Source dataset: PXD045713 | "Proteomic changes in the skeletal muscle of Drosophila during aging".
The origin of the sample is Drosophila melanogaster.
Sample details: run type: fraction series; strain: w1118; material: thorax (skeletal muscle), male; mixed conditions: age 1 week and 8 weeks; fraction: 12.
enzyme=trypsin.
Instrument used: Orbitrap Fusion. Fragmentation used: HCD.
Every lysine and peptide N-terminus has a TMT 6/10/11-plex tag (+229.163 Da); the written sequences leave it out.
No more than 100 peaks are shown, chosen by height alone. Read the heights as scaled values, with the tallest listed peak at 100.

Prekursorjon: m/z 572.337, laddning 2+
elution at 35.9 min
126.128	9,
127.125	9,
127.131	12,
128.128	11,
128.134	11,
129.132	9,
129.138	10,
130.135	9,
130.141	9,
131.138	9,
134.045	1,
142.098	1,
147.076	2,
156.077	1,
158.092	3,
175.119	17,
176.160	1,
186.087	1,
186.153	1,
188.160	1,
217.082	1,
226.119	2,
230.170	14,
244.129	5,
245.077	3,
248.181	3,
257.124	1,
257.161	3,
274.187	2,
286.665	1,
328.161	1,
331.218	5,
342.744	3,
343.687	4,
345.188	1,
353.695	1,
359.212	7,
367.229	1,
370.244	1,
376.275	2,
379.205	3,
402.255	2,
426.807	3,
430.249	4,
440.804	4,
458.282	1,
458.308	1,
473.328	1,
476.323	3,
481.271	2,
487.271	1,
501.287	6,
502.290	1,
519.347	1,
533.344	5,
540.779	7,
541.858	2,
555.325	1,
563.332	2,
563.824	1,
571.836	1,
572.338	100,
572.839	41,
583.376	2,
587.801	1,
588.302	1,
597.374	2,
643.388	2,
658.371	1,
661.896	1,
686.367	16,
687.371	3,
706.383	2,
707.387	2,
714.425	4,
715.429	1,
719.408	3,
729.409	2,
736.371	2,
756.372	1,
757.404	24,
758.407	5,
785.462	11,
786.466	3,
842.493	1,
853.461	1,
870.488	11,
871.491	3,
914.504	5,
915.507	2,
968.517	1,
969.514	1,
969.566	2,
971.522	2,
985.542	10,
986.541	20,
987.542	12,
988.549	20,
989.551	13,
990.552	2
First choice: EAAANALVR (prob. 99%)
Chemical formula: C46[13C]4H87N14[15N]O15
Calculated mass: 1142.6611 Da
Explained intensity: 70%
Order not fixed by the main ion series: A4-N5
Labelled peaks:
m/z 572.338: parent^2
m/z 572.839: parent^2 13C
m/z 757.404: b6
m/z 175.119: y1
m/z 686.367: b5
m/z 230.170: whole tag
m/z 127.131: reporter ion
m/z 128.128: reporter ion
m/z 785.462: y8
m/z 128.134: reporter ion
m/z 870.488: b7
m/z 129.138: reporter ion
m/z 127.125: reporter ion
m/z 126.128: reporter ion
m/z 130.135: reporter ion
m/z 130.141: reporter ion
m/z 131.138: reporter ion
m/z 129.132: reporter ion
m/z 359.212: b1
m/z 501.287: b3
m/z 758.407: b6 13C
m/z 331.218: a1
m/z 430.249: b2
m/z 714.425: y7
m/z 786.466: y8 13C
m/z 257.161: y2-NH3
m/z 687.371: b5 13C
m/z 158.092: y1-NH3
m/z 871.491: b7 13C
m/z 643.388: y6
m/z 729.409: a6
m/z 563.332: parent-H2O^2
m/z 402.255: a2
m/z 274.187: y2
m/z 186.087: AN internal
m/z 257.124: AAN internal
m/z 842.493: a7
m/z 458.308: y4
m/z 555.325: y5-NH3
m/z 370.244: y3-NH3
m/z 658.371: a5
m/z 715.429: y7 13C
m/z 328.161: AAAN internal
m/z 563.824: parent-NH3^2
m/z 502.290: b3 13C
m/z 853.461: b7-NH3